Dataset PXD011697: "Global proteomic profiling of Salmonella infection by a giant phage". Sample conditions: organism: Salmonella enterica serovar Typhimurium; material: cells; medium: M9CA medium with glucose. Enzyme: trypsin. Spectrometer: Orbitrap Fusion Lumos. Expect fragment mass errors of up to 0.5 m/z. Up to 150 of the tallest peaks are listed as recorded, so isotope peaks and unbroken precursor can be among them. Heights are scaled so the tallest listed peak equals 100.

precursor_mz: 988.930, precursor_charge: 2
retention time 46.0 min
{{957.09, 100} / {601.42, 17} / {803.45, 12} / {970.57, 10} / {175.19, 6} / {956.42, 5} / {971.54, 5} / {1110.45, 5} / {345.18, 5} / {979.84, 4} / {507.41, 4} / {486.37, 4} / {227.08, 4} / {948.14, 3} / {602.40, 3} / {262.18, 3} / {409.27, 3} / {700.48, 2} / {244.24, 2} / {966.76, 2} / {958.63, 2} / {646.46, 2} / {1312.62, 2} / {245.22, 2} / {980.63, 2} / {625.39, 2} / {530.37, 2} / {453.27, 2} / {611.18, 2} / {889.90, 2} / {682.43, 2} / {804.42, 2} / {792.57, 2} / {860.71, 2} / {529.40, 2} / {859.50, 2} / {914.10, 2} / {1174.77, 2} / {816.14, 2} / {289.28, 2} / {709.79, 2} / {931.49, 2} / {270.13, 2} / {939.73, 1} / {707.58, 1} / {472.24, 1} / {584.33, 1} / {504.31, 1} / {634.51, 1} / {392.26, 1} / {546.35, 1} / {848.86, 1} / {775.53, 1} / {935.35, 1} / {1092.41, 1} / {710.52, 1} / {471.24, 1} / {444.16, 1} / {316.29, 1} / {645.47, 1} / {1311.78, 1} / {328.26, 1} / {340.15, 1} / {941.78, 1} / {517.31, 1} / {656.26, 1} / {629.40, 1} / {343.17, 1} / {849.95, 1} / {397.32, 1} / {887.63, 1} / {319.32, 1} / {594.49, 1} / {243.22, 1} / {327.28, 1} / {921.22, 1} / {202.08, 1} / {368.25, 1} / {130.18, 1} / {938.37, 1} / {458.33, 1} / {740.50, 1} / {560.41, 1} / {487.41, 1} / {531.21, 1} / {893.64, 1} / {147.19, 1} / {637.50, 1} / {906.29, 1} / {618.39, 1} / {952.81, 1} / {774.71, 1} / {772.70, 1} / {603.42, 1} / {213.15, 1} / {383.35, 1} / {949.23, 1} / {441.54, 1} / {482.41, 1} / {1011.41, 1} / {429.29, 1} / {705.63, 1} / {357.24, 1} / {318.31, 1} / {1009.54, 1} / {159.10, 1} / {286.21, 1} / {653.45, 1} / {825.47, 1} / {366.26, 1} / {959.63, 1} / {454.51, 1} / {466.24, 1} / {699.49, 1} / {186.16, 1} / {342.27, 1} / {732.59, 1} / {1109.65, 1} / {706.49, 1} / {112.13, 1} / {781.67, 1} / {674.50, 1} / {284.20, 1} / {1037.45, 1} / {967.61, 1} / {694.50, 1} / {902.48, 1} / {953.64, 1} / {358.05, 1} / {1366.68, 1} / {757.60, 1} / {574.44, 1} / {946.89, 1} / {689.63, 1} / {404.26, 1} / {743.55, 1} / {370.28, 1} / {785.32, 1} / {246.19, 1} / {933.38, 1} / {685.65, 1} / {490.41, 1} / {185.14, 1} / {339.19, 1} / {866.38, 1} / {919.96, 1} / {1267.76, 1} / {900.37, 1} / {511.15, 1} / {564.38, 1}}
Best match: SRIEDSDYATEVSN[+0.9840]M[+15.9949]SR - fairly high, 95%
Chemical formula: C78H125N23O35S; Monoisotopic mass: 1975.8429 Da; Intensity explained: 17%; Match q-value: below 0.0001; Observed mass: 1975.845 Da; Order not fixed by the main ion series: S1-E4, S6-D7, Y8-N14
Explained peaks:
y1: 175.19
y2: 262.18
y3: 409.27
b4: 486.37
b5: 601.42
b7: 803.45
y4-NH3: 507.41
b2-NH3: 227.08
b4 13C: 487.41
b5 13C: 602.40
b7 13C: 804.42